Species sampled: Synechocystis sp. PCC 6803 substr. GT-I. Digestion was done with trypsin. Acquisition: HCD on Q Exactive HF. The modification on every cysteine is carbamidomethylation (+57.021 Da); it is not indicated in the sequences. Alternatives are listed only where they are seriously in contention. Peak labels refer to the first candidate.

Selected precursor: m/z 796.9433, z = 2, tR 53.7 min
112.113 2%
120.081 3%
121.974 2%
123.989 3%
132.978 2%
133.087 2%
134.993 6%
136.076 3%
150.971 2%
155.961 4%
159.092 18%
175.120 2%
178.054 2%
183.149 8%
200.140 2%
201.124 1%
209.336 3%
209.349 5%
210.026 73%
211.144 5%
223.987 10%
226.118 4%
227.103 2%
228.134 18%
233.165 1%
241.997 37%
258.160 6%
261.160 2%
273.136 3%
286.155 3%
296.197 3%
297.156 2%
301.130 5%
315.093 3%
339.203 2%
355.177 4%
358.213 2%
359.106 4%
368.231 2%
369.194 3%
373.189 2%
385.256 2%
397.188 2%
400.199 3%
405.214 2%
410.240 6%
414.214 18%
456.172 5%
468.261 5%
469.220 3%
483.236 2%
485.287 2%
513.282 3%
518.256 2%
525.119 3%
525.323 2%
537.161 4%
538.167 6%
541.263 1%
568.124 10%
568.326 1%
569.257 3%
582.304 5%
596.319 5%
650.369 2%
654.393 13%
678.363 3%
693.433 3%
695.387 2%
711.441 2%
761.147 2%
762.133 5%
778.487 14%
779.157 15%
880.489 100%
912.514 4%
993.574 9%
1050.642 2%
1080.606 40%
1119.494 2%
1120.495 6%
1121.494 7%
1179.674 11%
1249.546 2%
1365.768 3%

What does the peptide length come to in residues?
14 residues in total.

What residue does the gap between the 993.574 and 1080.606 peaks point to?
The separation is 87.032, consistent with serine (S) at residue mass 87.032.

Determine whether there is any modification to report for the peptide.
No modification to report.

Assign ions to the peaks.
175.120 -> y1, 385.256 -> y3, 654.393 -> y6, 880.489 -> y8, 993.574 -> y9, 1080.606 -> y10, 1179.674 -> y11, 228.134 -> b2, 414.214 -> b3, 513.282 -> b4, 368.231 -> y3-NH3, 397.188 -> b3-NH3, 582.304 -> b5-H2O, 695.387 -> b6-H2O, 200.140 -> a2, 485.287 -> a4, 183.149 -> internal IP-CO, 201.124 -> internal SI, 211.144 -> internal IP, 227.103 -> internal PE, 258.160 -> internal WV-CO, 273.136 -> internal NW-CO, 286.155 -> internal WV, 301.130 -> internal NW, 355.177 -> internal WVS-H2O, 373.189 -> internal WVS, 400.199 -> internal NWV, 159.092 -> Imm-W

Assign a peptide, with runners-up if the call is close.
LNWVSIPEPTAPIR (prob. 0.99)